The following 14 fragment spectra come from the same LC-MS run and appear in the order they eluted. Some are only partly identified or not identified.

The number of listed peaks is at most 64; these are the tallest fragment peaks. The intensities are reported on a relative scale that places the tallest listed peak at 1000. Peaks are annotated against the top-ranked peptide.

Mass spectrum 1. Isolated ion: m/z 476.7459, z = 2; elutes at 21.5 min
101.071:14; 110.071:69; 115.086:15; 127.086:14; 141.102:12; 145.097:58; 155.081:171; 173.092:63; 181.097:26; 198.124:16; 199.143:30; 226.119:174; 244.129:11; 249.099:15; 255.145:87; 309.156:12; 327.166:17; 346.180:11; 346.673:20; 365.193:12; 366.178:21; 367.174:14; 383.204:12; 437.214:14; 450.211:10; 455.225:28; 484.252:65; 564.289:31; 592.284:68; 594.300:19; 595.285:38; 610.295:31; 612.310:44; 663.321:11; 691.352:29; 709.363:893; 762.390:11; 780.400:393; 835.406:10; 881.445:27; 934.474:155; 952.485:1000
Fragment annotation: 255.15 = y2, 383.20 = y3, 484.25 = y4, 612.31 = y5, 709.36 = y6, 780.40 = y7, 881.45 = y8, 173.09 = b2, 244.13 = b3, 835.41 = b8, 365.19 = y3-H2O, 366.18 = y3-NH3, 594.30 = y5-H2O, 595.29 = y5-NH3, 691.35 = y6-H2O, 346.18 = y6-H2O 2+, 346.67 = y6-NH3 2+, 762.39 = y7-H2O, 155.08 = b2-H2O, 226.12 = b3-H2O, 145.10 = a2, 952.49 = precursor, 309.16 = int. PQT-H2O, 327.17 = int. PQT, 367.17 = int. TQH, 455.23 = int. PQTQ, 592.28 = int. PQTQH, 101.07 = Imm-Q, 110.07 = Imm-H
Call: ATAPQTQHV (confidence 99%)
Intensity explained: 90% | Protein match: Elongation factor 1-delta (EEF1D, P29692) | Precursor neutral mass: 951.477 Da

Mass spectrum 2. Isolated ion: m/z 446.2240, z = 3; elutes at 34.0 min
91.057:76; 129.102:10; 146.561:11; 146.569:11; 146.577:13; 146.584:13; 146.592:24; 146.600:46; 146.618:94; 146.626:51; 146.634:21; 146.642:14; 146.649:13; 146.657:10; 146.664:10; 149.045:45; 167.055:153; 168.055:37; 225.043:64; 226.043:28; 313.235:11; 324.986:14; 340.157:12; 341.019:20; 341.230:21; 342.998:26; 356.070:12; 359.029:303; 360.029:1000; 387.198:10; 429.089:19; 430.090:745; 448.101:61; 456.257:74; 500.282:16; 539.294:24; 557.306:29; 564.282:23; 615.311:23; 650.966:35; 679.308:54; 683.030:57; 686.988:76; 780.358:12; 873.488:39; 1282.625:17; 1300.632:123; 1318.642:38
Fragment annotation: 564.28 = y4, 679.31 = y5, 340.16 = y5 2+, 780.36 = y6, 341.23 = b3, 456.26 = b4, 557.31 = b5, 387.20 = b7 2+, 500.28 = y4-CH4SO, 615.31 = y5-CH4SO, 539.29 = b5-H2O, 313.24 = a3
Call: RALDTTDM[+15.9949]ERL (confidence 90%)
Intensity explained: 8% | Protein match: Transcription elongation factor SPT6 (SUPT6H, Q7KZ85) | Precursor neutral mass: 1335.650 Da

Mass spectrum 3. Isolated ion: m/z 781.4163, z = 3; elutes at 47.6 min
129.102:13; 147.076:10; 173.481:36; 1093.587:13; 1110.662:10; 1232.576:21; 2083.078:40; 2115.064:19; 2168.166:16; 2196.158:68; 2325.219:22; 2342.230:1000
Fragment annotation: 147.08 = y1, 1232.58 = y11, 2115.06 = y18, 1110.66 = b9, 2083.08 = b18, 2196.16 = b19, 2168.17 = a19, 2342.23 = precursor
Call: KVLERDQKLSELDDRADALQ (confidence 60%)
Precursor neutral mass: 2341.227 Da

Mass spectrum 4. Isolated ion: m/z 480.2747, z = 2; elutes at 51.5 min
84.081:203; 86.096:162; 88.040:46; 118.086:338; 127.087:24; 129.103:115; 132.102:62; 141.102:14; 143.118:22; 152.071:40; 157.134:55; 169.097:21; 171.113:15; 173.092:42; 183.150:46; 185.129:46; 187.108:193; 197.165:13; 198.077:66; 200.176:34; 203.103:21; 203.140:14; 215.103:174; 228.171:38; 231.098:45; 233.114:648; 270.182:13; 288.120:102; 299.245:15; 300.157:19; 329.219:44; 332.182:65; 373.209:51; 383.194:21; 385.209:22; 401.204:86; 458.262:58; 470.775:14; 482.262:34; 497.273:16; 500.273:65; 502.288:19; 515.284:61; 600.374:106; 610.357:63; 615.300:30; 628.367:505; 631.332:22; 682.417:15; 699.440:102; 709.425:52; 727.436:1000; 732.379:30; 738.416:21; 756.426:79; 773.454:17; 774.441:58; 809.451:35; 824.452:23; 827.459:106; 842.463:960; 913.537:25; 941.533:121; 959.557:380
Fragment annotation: 118.09 = y1, 233.11 = y2, 332.18 = y3, 502.29 = y5, 631.33 = y6, 732.38 = y7, 228.17 = b2, 329.22 = b3, 458.26 = b4, 515.28 = b5, 628.37 = b6, 727.44 = b7, 842.46 = b8, 215.10 = y2-H2O, 497.27 = b5-H2O, 610.36 = b6-H2O, 709.43 = b7-H2O, 824.45 = b8-H2O, 200.18 = a2, 600.37 = a6, 699.44 = a7, 143.12 = int. GL-CO, 171.11 = int. GL, 203.10 = int. TE-CO, 231.10 = int. TE, 270.18 = int. GLV, 288.12 = int. TEG, 300.16 = int. EGL, 385.21 = int. GLVD, 401.20 = int. TEGL, 84.08 = Imm-K-NH3, 86.10 = Imm-L/I, 88.04 = Imm-D
Call: KVTEGLVDV (confidence 99%)
Intensity explained: 74% | Protein match: Heterogeneous nuclear ribonucleoprotein R (HNRNPR, O43390) | Precursor neutral mass: 958.535 Da

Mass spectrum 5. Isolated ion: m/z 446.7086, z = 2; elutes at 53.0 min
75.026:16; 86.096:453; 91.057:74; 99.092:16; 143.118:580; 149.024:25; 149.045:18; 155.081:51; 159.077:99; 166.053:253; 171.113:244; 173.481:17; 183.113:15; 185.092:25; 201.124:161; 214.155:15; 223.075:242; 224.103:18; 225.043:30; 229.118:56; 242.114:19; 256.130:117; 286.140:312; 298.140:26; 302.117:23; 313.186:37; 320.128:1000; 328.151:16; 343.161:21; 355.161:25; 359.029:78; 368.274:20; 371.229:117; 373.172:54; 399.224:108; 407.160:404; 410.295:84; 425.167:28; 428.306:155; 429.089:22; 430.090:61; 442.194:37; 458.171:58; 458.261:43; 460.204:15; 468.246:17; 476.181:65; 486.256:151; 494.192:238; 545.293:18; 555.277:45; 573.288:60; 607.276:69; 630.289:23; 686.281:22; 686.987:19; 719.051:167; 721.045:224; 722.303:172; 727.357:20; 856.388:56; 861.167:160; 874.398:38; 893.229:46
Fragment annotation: 166.05 = y1, 223.08 = y2, 320.13 = y3, 407.16 = y4, 494.19 = y5, 607.28 = y6, 722.30 = y7, 171.11 = b2, 286.14 = b3, 399.22 = b4, 486.26 = b5, 573.29 = b6, 727.36 = b8, 159.08 = y2-CH4SO, 256.13 = y3-CH4SO, 302.12 = y3-H2O, 343.16 = y4-CH4SO, 476.18 = y5-H2O, 468.25 = b5-H2O, 555.28 = b6-H2O, 143.12 = a2, 371.23 = a4, 458.26 = a5, 545.29 = a6, 155.08 = int. PG, 183.11 = int. IS-H2O, 185.09 = int. SP, 201.12 = int. IS, 224.10 = int. SPG-H2O, 229.12 = int. LD, 242.11 = int. SPG, 86.10 = Imm-L/I
Call: GLDISSPGM[+15.9949] (confidence 99%)
Intensity explained: 76% | Protein match: Transcription initiation factor TFIID subunit 7 (TAF7, Q15545) | Precursor neutral mass: 891.403 Da

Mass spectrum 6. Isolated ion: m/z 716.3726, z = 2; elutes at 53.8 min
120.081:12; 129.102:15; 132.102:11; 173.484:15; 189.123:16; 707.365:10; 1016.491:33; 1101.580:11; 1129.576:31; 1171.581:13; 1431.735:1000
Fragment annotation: 132.10 = y1, 189.12 = y2, 1171.58 = y17, 1016.49 = b14, 1129.58 = b15, 1101.58 = a15, 707.37 = precursor-H2O 2+, 1431.74 = precursor, 120.08 = Imm-F
Call: FLKGGGGGGGGGGGLGGGL (confidence 90%)
Intensity explained: 97% | Protein match: Calpain small subunit 1 (CAPNS1, P04632) | Precursor neutral mass: 1430.731 Da

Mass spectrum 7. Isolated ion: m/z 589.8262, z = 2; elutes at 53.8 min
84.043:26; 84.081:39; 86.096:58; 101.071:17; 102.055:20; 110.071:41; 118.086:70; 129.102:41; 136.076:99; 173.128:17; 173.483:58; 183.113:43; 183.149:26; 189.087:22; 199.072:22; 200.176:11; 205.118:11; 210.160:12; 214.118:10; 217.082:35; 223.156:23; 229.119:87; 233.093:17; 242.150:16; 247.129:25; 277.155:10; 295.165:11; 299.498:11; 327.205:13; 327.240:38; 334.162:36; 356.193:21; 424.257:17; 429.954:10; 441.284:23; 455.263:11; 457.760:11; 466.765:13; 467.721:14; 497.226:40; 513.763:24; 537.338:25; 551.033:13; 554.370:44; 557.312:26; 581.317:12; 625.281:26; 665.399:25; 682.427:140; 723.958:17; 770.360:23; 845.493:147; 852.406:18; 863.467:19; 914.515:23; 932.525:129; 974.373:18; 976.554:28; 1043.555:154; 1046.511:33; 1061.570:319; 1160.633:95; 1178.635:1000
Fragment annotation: 118.09 = y1, 247.13 = y2, 334.16 = y3, 497.23 = y4, 625.28 = y5, 852.41 = y7, 327.24 = b3, 441.28 = b4, 554.37 = b5, 682.43 = b6, 845.49 = b7, 932.53 = b8, 466.77 = b8 2+, 1061.57 = b9, 229.12 = y2-H2O, 210.16 = b2-H2O, 424.26 = b4-NH3, 537.34 = b5-NH3, 665.40 = b6-NH3, 914.52 = b8-H2O, 457.76 = b8-H2O 2+, 1043.56 = b9-H2O, 200.18 = a2, 581.32 = precursor-NH3 2+, 189.09 = int. SE-CO, 199.07 = int. SE-H2O, 214.12 = int. VN, 217.08 = int. SE, 242.15 = int. LQ, 327.21 = int. VNL, 356.19 = int. NLQ, 455.26 = int. VNLQ, 84.04 = Imm-E-H2O, 84.08 = Imm-K-NH3, 86.10 = Imm-L/I, 101.07 = Imm-Q, 102.06 = Imm-E, 136.08 = Imm-Y
Call: KVVNLQYSEV (confidence 99%)
Intensity explained: 53% | Protein match: Protein yippee-like 5 (YPEL5, P62699) | Precursor neutral mass: 1177.638 Da

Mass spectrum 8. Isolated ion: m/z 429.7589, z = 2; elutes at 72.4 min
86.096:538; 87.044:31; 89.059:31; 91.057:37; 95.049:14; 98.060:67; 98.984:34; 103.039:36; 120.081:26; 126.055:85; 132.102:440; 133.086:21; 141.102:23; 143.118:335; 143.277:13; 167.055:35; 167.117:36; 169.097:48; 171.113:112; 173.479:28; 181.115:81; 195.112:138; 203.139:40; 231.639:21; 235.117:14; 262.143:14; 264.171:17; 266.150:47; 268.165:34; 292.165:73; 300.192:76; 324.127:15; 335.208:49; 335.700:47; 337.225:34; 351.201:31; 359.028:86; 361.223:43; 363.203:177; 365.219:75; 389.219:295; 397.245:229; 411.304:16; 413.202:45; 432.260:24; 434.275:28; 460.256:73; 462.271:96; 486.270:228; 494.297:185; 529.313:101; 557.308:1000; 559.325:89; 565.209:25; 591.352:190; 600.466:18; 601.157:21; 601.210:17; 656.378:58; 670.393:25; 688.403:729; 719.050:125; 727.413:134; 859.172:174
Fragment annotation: 132.10 = y1, 203.14 = y2, 300.19 = y3, 397.25 = y4, 494.30 = y5, 591.35 = y6, 688.40 = y7, 171.11 = b2, 268.17 = b3, 365.22 = b4, 462.27 = b5, 559.33 = b6, 656.38 = b7, 727.41 = b8, 143.12 = a2, 337.23 = a4, 434.28 = a5, 141.10 = int. PA-CO, 167.12 = int. PP-CO, 169.10 = int. PA, 195.11 = int. PP, 266.15 = int. PPA, 292.17 = int. PPP, 363.20 = int. PPPA, 389.22 = int. PPPP, 460.26 = int. PPPPA, 486.27 = int. PPPPP, 557.31 = int. PPPPPA, 86.10 = Imm-L/I
Call: GLPPPPPAL (confidence 99%)
Intensity explained: 79% | Protein match: PDZ domain-containing protein GIPC1 (GIPC1, O14908) | Precursor neutral mass: 857.503 Da

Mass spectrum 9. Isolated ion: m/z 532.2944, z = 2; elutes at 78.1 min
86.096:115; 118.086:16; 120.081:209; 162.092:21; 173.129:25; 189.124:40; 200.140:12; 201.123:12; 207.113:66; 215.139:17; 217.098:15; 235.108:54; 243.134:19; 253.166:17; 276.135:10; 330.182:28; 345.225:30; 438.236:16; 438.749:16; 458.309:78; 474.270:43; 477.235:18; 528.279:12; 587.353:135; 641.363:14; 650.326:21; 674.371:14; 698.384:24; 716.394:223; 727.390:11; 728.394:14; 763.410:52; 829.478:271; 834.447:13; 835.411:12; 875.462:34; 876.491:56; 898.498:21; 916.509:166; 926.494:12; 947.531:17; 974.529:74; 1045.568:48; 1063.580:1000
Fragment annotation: 189.12 = y2, 345.23 = y3, 458.31 = y4, 587.35 = y5, 716.39 = y6, 829.48 = y7, 916.51 = y8, 235.11 = b2, 477.24 = b4, 875.46 = b7, 438.24 = b7 2+, 974.53 = b8, 698.38 = y6-H2O, 898.50 = y8-H2O, 217.10 = b2-H2O, 330.18 = b3-H2O, 207.11 = a2, 1063.58 = precursor, 173.13 = int. SL-CO, 201.12 = int. SL, 215.14 = int. LE-CO, 243.13 = int. LE, 528.28 = int. EELR, 86.10 = Imm-L/I, 120.08 = Imm-F
Call: FSLEELRVA (confidence 99%)
Intensity explained: 87% | Protein match: Large ribosomal subunit protein eL13 (RPL13, P26373) | Precursor neutral mass: 1062.574 Da

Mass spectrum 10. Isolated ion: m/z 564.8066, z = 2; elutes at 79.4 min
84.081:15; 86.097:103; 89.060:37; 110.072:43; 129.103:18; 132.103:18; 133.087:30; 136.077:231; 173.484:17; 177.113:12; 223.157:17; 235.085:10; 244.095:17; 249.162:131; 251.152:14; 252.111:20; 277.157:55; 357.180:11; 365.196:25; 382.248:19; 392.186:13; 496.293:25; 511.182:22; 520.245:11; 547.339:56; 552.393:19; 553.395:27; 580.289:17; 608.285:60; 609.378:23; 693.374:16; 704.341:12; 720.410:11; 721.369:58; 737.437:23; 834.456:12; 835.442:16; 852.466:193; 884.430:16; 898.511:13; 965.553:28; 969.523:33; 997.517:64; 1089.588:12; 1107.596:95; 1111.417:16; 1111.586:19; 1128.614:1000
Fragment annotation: 132.10 = y1, 382.25 = y3, 496.29 = y4, 609.38 = y5, 737.44 = y6, 852.47 = y7, 965.55 = y8, 277.16 = b2, 392.19 = b3, 520.25 = b4, 884.43 = b7, 997.52 = b8, 720.41 = y6-NH3, 834.46 = y7-H2O, 835.44 = y7-NH3, 249.16 = a2, 969.52 = a8, 1128.61 = precursor, 357.18 = int. LDQ, 365.20 = int. LNH, 86.10 = Imm-L/I, 110.07 = Imm-H, 136.08 = Imm-Y
Call: YLDQLNHIL (confidence 99%)
Intensity explained: 76% | Precursor neutral mass: 1127.599 Da

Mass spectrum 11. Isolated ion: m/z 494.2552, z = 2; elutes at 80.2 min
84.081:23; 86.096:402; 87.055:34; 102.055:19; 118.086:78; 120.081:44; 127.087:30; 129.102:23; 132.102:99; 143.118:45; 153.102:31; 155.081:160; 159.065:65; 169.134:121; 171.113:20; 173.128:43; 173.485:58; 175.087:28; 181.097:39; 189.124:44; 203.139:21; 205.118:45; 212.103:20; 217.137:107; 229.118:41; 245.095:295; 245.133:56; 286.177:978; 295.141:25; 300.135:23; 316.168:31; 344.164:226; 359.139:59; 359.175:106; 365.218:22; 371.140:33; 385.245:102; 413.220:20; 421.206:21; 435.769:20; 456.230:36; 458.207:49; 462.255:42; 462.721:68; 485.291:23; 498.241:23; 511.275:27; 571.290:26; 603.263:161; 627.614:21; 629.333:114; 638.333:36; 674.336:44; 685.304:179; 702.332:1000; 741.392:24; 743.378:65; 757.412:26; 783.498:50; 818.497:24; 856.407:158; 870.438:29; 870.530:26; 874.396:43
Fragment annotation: 132.10 = y1, 189.12 = y2, 286.18 = y3, 385.25 = y4, 629.33 = y6, 743.38 = y7, 245.13 = b2, 359.18 = b3, 456.23 = b4, 603.26 = b5, 702.33 = b6, 856.41 = b8, 171.11 = y2-H2O, 638.33 = b6-CH4SO, 685.30 = b6-NH3, 217.14 = a2, 674.34 = a6, 462.26 = precursor-CH4SO 2+, 127.09 = int. PG-CO, 155.08 = int. PG, 212.10 = int. NP, 245.10 = int. PM[+15.9949], 344.16 = int. PM[+15.9949]V, 359.14 = int. NPM[+15.9949], 458.21 = int. NPM[+15.9949]V, 498.24 = int. PM[+15.9949]VPG, 86.10 = Imm-L/I, 87.06 = Imm-N
Call: LMNPM[+15.9949]VPGL (confidence 99%)
Intensity explained: 78% | Protein match: Tyrosine--tRNA ligase, cytoplasmic (YARS1, P54577) | Precursor neutral mass: 986.496 Da

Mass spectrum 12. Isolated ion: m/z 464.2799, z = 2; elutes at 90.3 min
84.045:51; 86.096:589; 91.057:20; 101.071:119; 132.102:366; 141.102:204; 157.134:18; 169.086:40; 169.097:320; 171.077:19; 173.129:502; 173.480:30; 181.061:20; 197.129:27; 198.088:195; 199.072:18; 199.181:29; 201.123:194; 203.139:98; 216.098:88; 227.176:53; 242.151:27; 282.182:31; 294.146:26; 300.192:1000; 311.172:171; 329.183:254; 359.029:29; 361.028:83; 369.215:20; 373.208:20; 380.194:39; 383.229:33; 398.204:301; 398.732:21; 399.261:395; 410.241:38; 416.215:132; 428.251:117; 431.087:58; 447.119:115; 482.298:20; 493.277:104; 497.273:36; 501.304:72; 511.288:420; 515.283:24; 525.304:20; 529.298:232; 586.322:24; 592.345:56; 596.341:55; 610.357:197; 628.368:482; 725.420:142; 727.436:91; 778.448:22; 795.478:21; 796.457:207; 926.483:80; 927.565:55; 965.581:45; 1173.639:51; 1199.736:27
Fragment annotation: 132.10 = y1, 203.14 = y2, 300.19 = y3, 399.26 = y4, 727.44 = y7, 201.12 = b2, 329.18 = b3, 416.22 = b4, 529.30 = b5, 628.37 = b6, 725.42 = b7, 796.46 = b8, 282.18 = y3-H2O, 311.17 = b3-H2O, 398.20 = b4-H2O, 511.29 = b5-H2O, 610.36 = b6-H2O, 778.45 = b8-H2O, 173.13 = a2, 501.30 = a5, 141.10 = int. PA-CO, 169.10 = int. PA, 197.13 = int. VP, 198.09 = int. QS-H2O, 216.10 = int. QS, 242.15 = int. IQ, 428.25 = int. QSIV, 84.05 = Imm-Q-NH3, 86.10 = Imm-L/I, 101.07 = Imm-Q
Call: SIQSIVPAL (confidence 99%)
Intensity explained: 84% | Protein match: 60 kDa heat shock protein, mitochondrial (HSPD1, P10809) | Precursor neutral mass: 926.545 Da

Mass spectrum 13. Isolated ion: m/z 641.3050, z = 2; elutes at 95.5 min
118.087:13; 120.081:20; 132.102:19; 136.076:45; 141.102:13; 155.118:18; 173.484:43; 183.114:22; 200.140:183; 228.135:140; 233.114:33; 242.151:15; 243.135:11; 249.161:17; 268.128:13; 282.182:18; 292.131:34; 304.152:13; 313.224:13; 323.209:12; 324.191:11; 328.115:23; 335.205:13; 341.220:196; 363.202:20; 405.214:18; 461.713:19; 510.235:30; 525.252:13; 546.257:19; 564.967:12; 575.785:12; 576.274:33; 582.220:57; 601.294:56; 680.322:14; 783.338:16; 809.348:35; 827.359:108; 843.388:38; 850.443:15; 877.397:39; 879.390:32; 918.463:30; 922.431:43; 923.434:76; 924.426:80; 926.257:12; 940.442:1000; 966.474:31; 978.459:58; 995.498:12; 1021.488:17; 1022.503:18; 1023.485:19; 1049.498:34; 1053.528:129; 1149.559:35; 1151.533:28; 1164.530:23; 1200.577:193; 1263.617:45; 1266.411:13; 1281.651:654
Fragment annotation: 118.09 = y1, 233.11 = y2, 304.15 = y3, 877.40 = y8, 292.13 = b2, 405.21 = b3, 879.39 = b7, 978.46 = b8, 1049.50 = b9, 1164.53 = b10, 120.08 = Imm-F, 136.08 = Imm-Y
Call: YQIPDDFVADV (confidence 90%)
Intensity explained: 9% | Protein match: E3 ubiquitin-protein ligase TRIM33 (TRIM33, Q9UPN9) | Precursor neutral mass: 1280.595 Da

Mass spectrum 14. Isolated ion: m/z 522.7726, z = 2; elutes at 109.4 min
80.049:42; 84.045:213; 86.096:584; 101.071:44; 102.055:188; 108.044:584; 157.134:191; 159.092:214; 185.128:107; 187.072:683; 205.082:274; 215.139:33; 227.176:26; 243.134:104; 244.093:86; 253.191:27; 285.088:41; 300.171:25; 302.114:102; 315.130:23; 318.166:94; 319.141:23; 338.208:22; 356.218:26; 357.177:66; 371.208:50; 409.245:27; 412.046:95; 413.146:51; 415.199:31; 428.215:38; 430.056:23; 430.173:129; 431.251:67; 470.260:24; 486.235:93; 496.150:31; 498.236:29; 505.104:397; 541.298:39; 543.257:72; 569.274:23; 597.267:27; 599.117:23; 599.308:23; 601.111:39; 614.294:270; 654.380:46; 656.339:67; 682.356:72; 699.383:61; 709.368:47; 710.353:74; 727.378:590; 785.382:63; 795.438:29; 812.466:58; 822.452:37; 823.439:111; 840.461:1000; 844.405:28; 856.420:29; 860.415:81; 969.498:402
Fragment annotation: 205.08 = y2, 318.17 = y3, 431.25 = y4, 860.42 = y7, 185.13 = b2, 371.21 = b3, 486.24 = b4, 614.29 = b5, 727.38 = b6, 840.46 = b7, 969.50 = b8, 187.07 = y2-H2O, 541.30 = y5-H2O, 597.27 = b5-NH3, 709.37 = b6-H2O, 710.35 = b6-NH3, 822.45 = b7-H2O, 823.44 = b7-NH3, 157.13 = a2, 699.38 = a6, 812.47 = a7, 215.14 = int. LE-CO, 227.18 = int. LL, 243.13 = int. LE, 244.09 = int. DQ, 300.17 = int. LW, 302.11 = int. WD, 338.21 = int. LLE-H2O, 356.22 = int. LLE, 357.18 = int. DQL, 415.20 = int. LWD, 430.17 = int. WDQ, 470.26 = int. DQLL, 543.26 = int. LWDQ, 84.05 = Imm-E-H2O, 86.10 = Imm-L/I, 101.07 = Imm-Q, 102.06 = Imm-E, 159.09 = Imm-W
Call: ALWDQLLEG (confidence 99%)
Intensity explained: 77% | Protein match: Protein AATF (AATF, Q9NY61) | Precursor neutral mass: 1043.531 Da

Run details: In terms of species, the sample is from Homo sapiens. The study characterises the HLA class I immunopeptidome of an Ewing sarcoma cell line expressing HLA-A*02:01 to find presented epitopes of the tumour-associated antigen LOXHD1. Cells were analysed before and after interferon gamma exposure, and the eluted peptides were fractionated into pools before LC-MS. Recorded for this sample: run type: fraction series; strain: SK-N-MC expressing HLA-A*02:01; material: cells; health: Ewing sarcoma; treatment: untreated; extract: HLA class I peptides (bb7.2 immunoprecipitation); fraction: 8. No enzymatic digestion preceded the measurement of these peptides. Instrument for these spectra: Orbitrap Fusion.